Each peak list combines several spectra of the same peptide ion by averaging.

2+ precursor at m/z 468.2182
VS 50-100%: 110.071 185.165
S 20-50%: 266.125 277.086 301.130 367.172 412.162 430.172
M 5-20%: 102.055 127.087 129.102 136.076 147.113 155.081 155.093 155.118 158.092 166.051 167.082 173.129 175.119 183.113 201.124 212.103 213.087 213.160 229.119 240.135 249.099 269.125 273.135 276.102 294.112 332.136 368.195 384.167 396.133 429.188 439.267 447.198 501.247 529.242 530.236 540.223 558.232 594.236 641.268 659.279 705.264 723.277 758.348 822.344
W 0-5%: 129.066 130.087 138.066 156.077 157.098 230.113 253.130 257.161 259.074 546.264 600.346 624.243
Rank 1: LVEYHQM(ox)
Estimated confidence: 99%
Modifications: oxidation on M7
Backbone bonds with an ion: 5 of 6
Taxon: Escherichia coli
Order not fixed by the main ion series: Y4-H5
Peak annotations: [(102.055, "Imm-E"), (110.071, "Imm-H"), (136.076, "Imm-Y"), (166.051, "y1"), (185.165, "a2"), (213.160, "b2"), (230.113, "y2-CH4SO"), (276.102, "y2-H2O"), (277.086, "y2-NH3"), (294.112, "y2"), (367.172, "y3-CH4SO"), (412.162, "int EYH-H2O"), (429.188, "int YHQ"), (430.172, "int EYH"), (529.242, "int VEYH"), (530.236, "y4-CH4SO"), (558.232, "int EYHQ"), (594.236, "y4"), (659.279, "y5-CH4SO"), (705.264, "y5-H2O"), (723.277, "y5"), (758.348, "y6-CH4SO"), (822.344, "y6")]

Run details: Species of origin: Escherichia coli. Fragmentation method: HCD.